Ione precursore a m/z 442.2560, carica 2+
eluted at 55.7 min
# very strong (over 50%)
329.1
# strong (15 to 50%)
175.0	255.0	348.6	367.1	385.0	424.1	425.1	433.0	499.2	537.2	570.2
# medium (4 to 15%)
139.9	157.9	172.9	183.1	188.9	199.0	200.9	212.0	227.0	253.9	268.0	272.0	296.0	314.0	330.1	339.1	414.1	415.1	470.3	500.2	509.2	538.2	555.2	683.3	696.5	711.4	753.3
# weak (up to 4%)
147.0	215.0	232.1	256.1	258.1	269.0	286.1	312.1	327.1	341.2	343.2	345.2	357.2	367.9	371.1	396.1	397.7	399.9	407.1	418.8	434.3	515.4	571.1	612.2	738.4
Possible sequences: {"EALAGLPGR": "confident, 99%"}
PTMs: none
Theoretical neutral mass: 882.4923 Da
Precursor mass error: +5.8 ppm
Matched intensity: 61%
Bonds covered: 6 of 8
Organism: Escherichia coli
Precursor neutral mass: 882.497 Da
Order not shown by the fragments: E1-A2, G5-L6
Identified fragments: 172.9 is a2+, 175.0 is y1+, 200.9 is b2+, 232.1 is y2+, 286.1 is a3+, 296.0 is b3-H2O+, 312.1 is y3-NH3+, 314.0 is b3+, 329.1 is y3+, 367.1 is b4-H2O+, 367.9 is b4-H2O+ isotope, 385.0 is b4+, 414.1 is a5+, 424.1 is b5-H2O+, 433.0 is precursor-H2O++, 499.2 is y5+, 500.2 is y5+ isotope, 537.2 is b6-H2O+, 538.2 is b6-H2O+ isotope, 555.2 is b6+, 570.2 is y6+, 571.1 is y6+ isotope, 683.3 is y7+

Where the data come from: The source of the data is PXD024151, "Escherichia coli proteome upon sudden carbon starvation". The biological source of the sample is Escherichia coli. The sample: material: cells. Proteins were digested with trypsin. MS instrument: LTQ Orbitrap Elite | fragmentation: CID. Fragments were measured at unit resolution, so match them within 0.5 m/z.